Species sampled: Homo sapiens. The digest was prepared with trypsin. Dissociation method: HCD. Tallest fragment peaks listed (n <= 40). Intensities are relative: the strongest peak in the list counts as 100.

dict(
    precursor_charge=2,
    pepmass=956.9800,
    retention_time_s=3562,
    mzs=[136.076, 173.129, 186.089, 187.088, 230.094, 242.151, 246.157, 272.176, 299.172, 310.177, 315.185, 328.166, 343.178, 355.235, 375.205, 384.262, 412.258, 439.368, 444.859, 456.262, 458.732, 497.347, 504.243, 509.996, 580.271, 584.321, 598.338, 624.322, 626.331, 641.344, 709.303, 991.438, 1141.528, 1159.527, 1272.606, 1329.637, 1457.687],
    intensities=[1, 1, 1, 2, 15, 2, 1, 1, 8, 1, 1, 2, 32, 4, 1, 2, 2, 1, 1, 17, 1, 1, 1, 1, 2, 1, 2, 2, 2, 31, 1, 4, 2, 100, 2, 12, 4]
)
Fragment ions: internal-QG at 186.09; b1+ at 230.09; internal-LQ at 242.15; y2+ at 246.16; internal-LQG at 299.17; a2+ at 315.19; b2+ at 343.18; internal-LLQ at 355.24; internal-LLQG at 412.26; b3+ at 456.26; y4+ at 504.24; y11++ at 580.27; b4+ at 584.32; b5-NH3+ at 624.32; b5+ at 641.34; y9+ at 991.44; y11+ at 1159.53; y12+ at 1272.61; y13+ at 1329.64; y14+ at 1457.69
Proposed peptide: (+43.01)-WLLQGIPAGTAEEEEAR
Probability correct: 99%
Runners-up: none
Mods: carbamylation on the N-terminus
Chemical formula: C83H129N23O29
Theoretical neutral mass: 1911.9327 Da
Error: +6.7 ppm
Explained intensity: 91%
Backbone bonds with an ion: 9 of 16
Source protein: PALM2-AKAP2 fusion protein (PALM2AKAP2, Q9Y2D5)
Organism: Homo sapiens
Measured neutral mass: 1911.945 Da
Stretches of unproven order: P7-A8, G9-E13, A16-R17